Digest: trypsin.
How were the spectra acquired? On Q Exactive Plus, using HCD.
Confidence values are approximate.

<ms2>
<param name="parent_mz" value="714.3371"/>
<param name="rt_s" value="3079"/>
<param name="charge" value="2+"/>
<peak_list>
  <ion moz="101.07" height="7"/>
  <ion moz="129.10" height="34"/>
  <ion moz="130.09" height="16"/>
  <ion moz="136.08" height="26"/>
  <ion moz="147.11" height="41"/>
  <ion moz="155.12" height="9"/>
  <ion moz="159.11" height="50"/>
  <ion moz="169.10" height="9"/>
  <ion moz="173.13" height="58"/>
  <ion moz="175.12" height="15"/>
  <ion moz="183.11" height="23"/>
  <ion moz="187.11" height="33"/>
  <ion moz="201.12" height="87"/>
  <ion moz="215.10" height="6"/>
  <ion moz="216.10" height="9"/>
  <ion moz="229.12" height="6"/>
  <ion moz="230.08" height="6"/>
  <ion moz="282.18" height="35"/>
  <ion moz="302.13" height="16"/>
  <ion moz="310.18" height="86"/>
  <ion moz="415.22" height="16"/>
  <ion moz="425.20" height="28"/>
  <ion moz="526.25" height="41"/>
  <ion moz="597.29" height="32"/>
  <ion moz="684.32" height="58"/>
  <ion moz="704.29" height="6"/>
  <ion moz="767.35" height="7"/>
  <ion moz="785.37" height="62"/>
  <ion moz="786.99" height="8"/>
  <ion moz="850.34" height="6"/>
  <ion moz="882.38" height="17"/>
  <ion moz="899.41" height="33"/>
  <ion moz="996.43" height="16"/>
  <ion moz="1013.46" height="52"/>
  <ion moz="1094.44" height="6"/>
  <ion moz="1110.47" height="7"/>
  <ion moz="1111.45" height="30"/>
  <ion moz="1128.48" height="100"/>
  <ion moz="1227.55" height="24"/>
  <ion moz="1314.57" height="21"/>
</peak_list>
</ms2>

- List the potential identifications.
  LSVDNNTSATDYK
Conf.: firm, 99%

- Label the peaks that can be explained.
    129.10 y1-H2O
  130.09 y1-NH3
  136.08 imm Y
  147.11 y1
  159.11 internal SV-CO
  169.10 internal SV-H2O
  173.13 a2
  183.11 b2-H2O
  187.11 internal SV
  201.12 b2
  215.10 internal VD
  216.10 internal NT
  230.08 internal DN
  282.18 b3-H2O
  302.13 internal SVD
  310.18 y2
  415.22 b4
  425.20 y3
  526.25 y4
  597.29 y5
  684.32 y6
  785.37 y7
  882.38 y8-NH3
  899.41 y8
  996.43 y9-NH3
  1013.46 y9
  1110.47 y10-H2O
  1111.45 y10-NH3
  1128.48 y10
  1227.55 y11
  1314.57 y12

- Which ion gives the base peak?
  m/z 1128.48 is labelled y10, which refers to the last 10 residues (DNNTSATDYK), charge 1+.

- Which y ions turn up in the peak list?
  y1, y2, y3, y4, y5, y6, y7, y8, y9, y10, y11 and y12.

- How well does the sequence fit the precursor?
  Since the calculated m/z is 714.3361, the error works out to +1.4 ppm.

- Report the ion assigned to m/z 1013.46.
  m/z 1013.46 is labelled y9, which refers to the last 9 residues (NNTSATDYK), charge 1+.